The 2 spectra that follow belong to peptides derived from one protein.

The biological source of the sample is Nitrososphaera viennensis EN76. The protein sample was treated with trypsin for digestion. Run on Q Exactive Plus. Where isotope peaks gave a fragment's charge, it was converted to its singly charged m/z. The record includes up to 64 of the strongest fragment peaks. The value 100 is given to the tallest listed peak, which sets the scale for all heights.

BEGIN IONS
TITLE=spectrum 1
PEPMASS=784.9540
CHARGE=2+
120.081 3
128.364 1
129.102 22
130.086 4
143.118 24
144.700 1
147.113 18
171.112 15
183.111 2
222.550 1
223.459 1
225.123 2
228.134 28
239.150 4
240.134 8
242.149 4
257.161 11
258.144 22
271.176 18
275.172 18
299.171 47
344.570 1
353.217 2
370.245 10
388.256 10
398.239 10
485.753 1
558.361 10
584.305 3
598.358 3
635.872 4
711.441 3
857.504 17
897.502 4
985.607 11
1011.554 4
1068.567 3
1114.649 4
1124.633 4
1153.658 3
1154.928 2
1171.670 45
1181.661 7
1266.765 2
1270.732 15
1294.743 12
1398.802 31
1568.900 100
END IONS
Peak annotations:
1568.900 → precursor
299.171 → b4
1171.670 → y11
1398.802 → y14
228.134 → b3
143.118 → a2
129.102 → y1-H2O
258.144 → y2-NH3
147.113 → y1
271.176 → a4
275.172 → y2
857.504 → y8
171.112 → b2
1270.732 → y12
1294.743 → b14
257.161 → y2-H2O
985.607 → y9
558.361 → y5
370.245 → y3-H2O
398.239 → b5
388.256 → y3
1181.661 → b13
635.872 → y12^2
1011.554 → b11
242.149 → LQ internal
130.086 → y1-NH3
1114.649 → y10
1153.658 → y11-H2O
1068.567 → b12
584.305 → b7
Match: AVGAVGEKGLEGLLQK
Certainty: confident, 99%
Runners-up: none

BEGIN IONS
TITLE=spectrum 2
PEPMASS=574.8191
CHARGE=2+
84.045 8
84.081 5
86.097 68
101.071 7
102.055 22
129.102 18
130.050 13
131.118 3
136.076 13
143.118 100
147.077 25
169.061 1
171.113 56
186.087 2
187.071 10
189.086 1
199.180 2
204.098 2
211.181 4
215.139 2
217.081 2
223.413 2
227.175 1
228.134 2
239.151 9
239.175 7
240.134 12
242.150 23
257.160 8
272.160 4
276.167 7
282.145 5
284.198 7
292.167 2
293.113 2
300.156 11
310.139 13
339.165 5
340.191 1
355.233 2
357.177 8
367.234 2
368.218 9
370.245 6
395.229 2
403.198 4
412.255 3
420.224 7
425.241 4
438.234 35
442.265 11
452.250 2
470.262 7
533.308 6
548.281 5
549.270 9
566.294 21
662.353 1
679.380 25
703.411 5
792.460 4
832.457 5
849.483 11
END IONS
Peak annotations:
143.118 → a2
86.097 → imm. L/I
171.113 → b2
438.234 → y3
679.380 → y5
147.077 → y1
242.150 → LQ internal
102.055 → imm. E
566.294 → y4
310.139 → y2
136.076 → imm. Y
130.050 → y1-NH3
849.483 → y7
300.156 → b3
442.265 → a5
187.071 → EG internal
549.270 → y4-NH3
257.160 → QK internal
357.177 → b4
84.045 → imm. E-H2O
470.262 → b5
101.071 → imm. Q
420.224 → y3-H2O
284.198 → GLL internal
370.245 → LQK internal
533.308 → LQKY internal
282.145 → b3-H2O
548.281 → y4-H2O
832.457 → y7-NH3
84.081 → imm. K-NH3
339.165 → b4-H2O
272.160 → a3
792.460 → y6
425.241 → y7^2
412.255 → GLLQ internal
292.167 → KY internal
199.180 → LL-CO internal
355.233 → LLQ internal
293.113 → y2-NH3
452.250 → b5-H2O
340.191 → y5^2
227.175 → LL internal
169.061 → EG-H2O internal
662.353 → y5-NH3
Match: GLEGLLQKYQ
Certainty: confident, 99%
Runners-up: none

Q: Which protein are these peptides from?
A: Putative thioredoxin (trxA1, A0A060HL08).

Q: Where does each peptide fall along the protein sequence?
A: AVGAVGEKGLEGLLQK (96-111), GLEGLLQKYQ (104-113).

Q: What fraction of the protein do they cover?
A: 18 of 113 residues; coverage 16%.